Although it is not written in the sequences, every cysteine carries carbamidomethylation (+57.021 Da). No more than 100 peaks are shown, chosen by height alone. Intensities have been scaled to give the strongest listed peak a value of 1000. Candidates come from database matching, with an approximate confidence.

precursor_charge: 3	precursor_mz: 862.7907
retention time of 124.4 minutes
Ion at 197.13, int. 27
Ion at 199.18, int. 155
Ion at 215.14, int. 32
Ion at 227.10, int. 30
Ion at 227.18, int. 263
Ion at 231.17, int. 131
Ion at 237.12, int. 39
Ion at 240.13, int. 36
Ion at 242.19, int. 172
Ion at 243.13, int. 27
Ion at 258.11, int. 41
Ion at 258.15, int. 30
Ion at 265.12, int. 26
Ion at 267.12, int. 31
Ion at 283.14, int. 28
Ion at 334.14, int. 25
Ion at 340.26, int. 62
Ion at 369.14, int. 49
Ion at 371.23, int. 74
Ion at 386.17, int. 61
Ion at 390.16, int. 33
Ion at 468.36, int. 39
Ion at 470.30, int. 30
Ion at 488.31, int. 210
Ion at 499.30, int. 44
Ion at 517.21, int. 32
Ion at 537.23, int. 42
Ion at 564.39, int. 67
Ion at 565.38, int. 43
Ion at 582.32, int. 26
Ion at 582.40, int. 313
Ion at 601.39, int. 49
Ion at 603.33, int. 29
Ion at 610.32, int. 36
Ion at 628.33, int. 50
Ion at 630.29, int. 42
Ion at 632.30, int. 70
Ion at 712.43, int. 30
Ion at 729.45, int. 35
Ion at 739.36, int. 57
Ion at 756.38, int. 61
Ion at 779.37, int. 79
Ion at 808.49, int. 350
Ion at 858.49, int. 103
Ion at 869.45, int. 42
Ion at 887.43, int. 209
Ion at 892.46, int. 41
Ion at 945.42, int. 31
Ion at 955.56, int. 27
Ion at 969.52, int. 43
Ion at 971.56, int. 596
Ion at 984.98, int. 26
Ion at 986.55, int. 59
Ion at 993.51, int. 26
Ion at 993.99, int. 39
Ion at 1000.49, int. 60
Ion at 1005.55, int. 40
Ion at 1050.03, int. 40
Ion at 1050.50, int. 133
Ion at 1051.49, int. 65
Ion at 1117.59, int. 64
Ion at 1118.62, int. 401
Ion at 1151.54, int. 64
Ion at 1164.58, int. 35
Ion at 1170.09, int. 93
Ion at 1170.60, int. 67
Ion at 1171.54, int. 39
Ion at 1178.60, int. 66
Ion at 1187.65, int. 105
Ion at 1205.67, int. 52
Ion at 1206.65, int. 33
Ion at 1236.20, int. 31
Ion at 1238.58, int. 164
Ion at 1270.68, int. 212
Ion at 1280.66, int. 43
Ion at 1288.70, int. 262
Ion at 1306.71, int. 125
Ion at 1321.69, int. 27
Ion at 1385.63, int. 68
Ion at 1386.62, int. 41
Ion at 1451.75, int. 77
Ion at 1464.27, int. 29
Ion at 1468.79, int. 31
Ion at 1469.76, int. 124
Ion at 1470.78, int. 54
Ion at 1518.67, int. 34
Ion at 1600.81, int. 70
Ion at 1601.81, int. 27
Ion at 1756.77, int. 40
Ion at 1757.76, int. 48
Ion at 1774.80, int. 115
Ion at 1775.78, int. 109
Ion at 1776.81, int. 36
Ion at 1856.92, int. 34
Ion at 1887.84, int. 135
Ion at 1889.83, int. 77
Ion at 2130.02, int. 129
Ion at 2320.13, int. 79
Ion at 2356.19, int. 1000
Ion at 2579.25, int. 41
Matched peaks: 2356.19 (b19), 971.56 (b8), 1118.62 (b9), 808.49 (b7), 582.40 (b5), 227.18 (b2), 1288.70 (b11-H2O), 488.31 (y4), 242.19 (internal IK), 199.18 (a2), 231.17 (y2), 1306.71 (b11), 1469.76 (b12), 1187.65 (b10-H2O), 858.49 (y7), 1170.09 (b19-NH3 2+), 1451.75 (b12-H2O), 371.23 (internal LKE), 1600.81 (b13), 564.39 (b5-H2O), 1178.60 (b19 2+), 1051.49 (y17-NH3 2+), 1117.59 (y9), 340.26 (b3), 386.17 (internal QEQ), 986.55 (y8), 1205.67 (b10), 601.39 (y5), 565.38 (b5-NH3), 969.52 (y8-NH3), 1280.66 (y10), 537.23 (internal PEYF), 258.11 (internal QE), 1050.03 (b17 2+), 468.36 (b4), 237.12 (internal TY-CO), 993.99 (y16-H2O 2+), 240.13 (internal KE-H2O), 729.45 (y6), 390.16 (internal PEY), 215.14 (internal EL-CO), 517.21 (internal MQEQ), 470.30 (y4-H2O), 227.10 (internal PE), 258.15 (internal KE), 712.43 (y6-NH3), 603.33 (b10 2+), 1601.81 (b13 iso1), 243.13 (internal EL), 265.12 (internal TY), 984.98 (b16-NH3 2+)
Possible identities:
- ILIKNPEYFSTYMQEQLKELV (secure, 99%)
Mods: none
Chemical formula: C120H188N26O35S
Mass error: +2.0 ppm
Intensity explained: 66%
Backbone bonds with an ion: 16 of 20
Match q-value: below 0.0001

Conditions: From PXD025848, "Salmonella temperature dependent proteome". The sample was sourced from Salmonella enterica subsp. enterica serovar Typhimurium str. 14028S. The peptides result from digestion with trypsin. MS used: Q Exactive.